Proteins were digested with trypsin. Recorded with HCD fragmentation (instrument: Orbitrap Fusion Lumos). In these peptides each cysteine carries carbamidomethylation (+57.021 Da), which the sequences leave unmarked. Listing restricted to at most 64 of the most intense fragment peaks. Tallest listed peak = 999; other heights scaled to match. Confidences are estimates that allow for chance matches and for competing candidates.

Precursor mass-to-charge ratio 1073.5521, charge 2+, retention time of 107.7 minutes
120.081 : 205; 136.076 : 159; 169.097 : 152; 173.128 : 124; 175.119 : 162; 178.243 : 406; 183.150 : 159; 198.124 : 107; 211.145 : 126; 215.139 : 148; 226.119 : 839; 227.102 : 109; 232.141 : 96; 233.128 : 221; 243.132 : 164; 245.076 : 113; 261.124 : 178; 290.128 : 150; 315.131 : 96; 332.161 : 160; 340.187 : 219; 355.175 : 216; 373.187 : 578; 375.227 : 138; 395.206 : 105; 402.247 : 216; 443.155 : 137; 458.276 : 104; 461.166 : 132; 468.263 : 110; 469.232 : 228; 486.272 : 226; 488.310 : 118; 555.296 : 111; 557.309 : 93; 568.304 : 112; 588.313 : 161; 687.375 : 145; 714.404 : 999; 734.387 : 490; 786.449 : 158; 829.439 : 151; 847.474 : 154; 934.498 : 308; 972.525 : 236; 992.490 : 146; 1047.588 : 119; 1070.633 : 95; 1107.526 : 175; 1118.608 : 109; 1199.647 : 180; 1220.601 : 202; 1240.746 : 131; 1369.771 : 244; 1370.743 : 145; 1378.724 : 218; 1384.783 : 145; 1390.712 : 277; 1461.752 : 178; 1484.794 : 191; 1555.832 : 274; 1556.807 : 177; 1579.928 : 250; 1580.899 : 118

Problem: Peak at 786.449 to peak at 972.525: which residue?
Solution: Observed 186.076, residue mass 186.079, matched to tryptophan (W).

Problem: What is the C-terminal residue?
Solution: Arginine [R].

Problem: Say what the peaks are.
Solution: y1 = 175.119 | y3 = 402.247 | y5 = 588.313 | y6 = 687.375 | y7 = 786.449 | y8 = 972.525 | y10 = 1199.647 | y12 = 1369.771 | b2 = 245.076 | b4-18 = 461.166 | imm. F = 120.081

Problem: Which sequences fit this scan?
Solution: EDFSIANGLNLWVVADNLR
Estimated confidence: very strong
Close rivals: none

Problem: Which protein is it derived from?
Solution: Aspartate-semialdehyde dehydrogenase (asd, Q2RJK9), residues 297 to 315.